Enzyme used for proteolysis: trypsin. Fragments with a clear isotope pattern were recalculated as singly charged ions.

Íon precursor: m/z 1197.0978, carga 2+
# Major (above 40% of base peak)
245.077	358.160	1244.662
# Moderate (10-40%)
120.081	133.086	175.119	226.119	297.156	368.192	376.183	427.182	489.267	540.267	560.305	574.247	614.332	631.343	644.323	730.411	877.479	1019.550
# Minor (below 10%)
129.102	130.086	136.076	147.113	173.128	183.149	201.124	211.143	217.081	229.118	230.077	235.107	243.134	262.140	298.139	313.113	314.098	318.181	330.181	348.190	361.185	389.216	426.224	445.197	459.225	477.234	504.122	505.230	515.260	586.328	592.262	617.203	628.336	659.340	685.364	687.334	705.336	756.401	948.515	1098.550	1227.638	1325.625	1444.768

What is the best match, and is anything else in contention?
DELFSLEDSLPQAAFVAALNDK
Chance of being right: 99%

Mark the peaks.
immonium F (120.081), y1-H2O (129.102), y1-NH3 (130.086), y1 (147.113), internal SL-CO (173.128), internal LP-CO (183.149), internal SL (201.124), internal LP (211.143), a2 (217.081), internal PQ (226.119), internal ND (230.077), internal FS (235.107), internal EL (243.134), b2 (245.077), y2 (262.140), internal PQA (297.156), internal AFV (318.181), internal LFS-H2O (330.181), internal LFS (348.190), b3 (358.160), internal PQAA (368.192), y3 (376.183), internal AAFV (389.216), a4 (477.234), y4 (489.267), b4 (505.230), internal PQAAF (515.260), y5 (560.305), b5-H2O (574.247), b5 (592.262), internal PQAAFV (614.332), y6 (631.343), b6-H2O (687.334), y7 (730.411), y8 (877.479), y9 (948.515), y10 (1019.550), y12-NH3 (1227.638), y12 (1244.662), y14 (1444.768)

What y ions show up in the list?
y1, y2, y3, y4, y5, y6, y7, y8, y9, y10, y12 and y14.

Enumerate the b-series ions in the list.
b2, b3, b4 and b5.

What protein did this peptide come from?
Fascin (LOC118264160, A0A9R0E8F0, Spodoptera frugiperda), residues 267 to 288 (not unique: other genes encoding it, 1).